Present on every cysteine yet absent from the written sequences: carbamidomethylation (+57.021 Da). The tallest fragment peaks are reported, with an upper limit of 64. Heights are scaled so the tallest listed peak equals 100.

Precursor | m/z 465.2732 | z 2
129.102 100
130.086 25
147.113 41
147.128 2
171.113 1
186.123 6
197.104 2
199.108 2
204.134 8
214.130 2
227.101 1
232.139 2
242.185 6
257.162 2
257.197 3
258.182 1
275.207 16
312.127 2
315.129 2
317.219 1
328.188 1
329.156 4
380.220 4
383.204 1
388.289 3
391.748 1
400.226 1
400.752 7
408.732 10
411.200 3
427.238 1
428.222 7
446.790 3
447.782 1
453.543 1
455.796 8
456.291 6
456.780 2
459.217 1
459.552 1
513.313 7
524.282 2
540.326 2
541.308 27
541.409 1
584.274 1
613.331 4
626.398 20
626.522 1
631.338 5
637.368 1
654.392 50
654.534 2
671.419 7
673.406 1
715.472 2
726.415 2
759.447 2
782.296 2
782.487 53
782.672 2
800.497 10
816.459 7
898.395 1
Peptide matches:
1) LGKNEAIGK: 99%
Calculated monoisotopic mass: 928.5342 Da | Precursor mass error: -2.5 ppm | Observed mass: 928.532 Da
Assigned peaks: y1-H2O 129.102 | y1-NH3 130.086 | y1 147.113 | b2 171.113 | y2-H2O 186.123 | y2 204.134 | NEA internal 315.129 | y3 317.219 | y7++ 380.220 | y8++ 408.732 | b5-H2O 524.282 | b6 613.331 | y6 631.338 | b7 726.415 | y7 759.447 | y8 816.459

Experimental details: Species listed for the study: Homo sapiens and Mus musculus. The sample: strain: C57BL/6; material: cerebellum; genotype: wild type; extract: whole tissue lysate (8 M urea); method: Orbitrap Exploris 480. Proteolytic enzyme: trypsin. MS2 fragmentation method: HCD.